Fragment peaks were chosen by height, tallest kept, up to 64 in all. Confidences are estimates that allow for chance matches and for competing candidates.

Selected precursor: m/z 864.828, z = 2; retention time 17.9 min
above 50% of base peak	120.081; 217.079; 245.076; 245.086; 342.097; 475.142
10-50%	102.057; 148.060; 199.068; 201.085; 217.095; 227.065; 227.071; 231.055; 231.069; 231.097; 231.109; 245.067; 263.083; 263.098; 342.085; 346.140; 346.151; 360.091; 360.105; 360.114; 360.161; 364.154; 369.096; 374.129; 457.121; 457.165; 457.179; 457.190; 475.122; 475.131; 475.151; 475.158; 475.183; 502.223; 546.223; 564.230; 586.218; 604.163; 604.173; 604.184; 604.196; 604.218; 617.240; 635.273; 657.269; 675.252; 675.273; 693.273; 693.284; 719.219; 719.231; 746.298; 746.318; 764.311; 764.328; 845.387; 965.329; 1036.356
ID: EDFTEAAVDEDDEDE - very likely
Modifications: none; Calculated monoisotopic mass: 1727.6170 Da; Share of listed intensity explained: 42%; Bonds covered: 5 of 14; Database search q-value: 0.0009; Source protein: Amyloid beta precursor like protein 2 (APLP2, Q06481); Location: 247-261; Taxon: Homo sapiens; Measured neutral mass: 1727.641 Da
Peaks accounted for: 148.060 y1, 263.083 y2, 965.329 y8, 1036.356 y9, 245.076 b2, 693.273 b6, 764.311 b7, 604.173 y5-18, 227.065 b2-18, 374.129 b3-18, 475.183 b4-18, 604.218 b5-18, 675.252 b6-18, 746.298 b7-18, 102.057 a1, 217.079 a2, 364.154 a3, 342.097 internal DED-18, 360.105 internal DED, 475.131 internal DEDD, 120.081 Imm-F

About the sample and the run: Biological source: Homo sapiens. Recorded for this sample: run type: fraction series; strain: IHW09063; material: HLA-homozygous B lymphoblastoid cells; medium: RPMI with 15% fetal bovine serum and sodium pyruvate; extract: HLA-DQ-bound peptides (SPVL3 antibody affinity eluate); fraction: RP-HPLC fraction 20. No protease digestion was performed before the peptides were measured. Which instrument? TripleTOF 5600.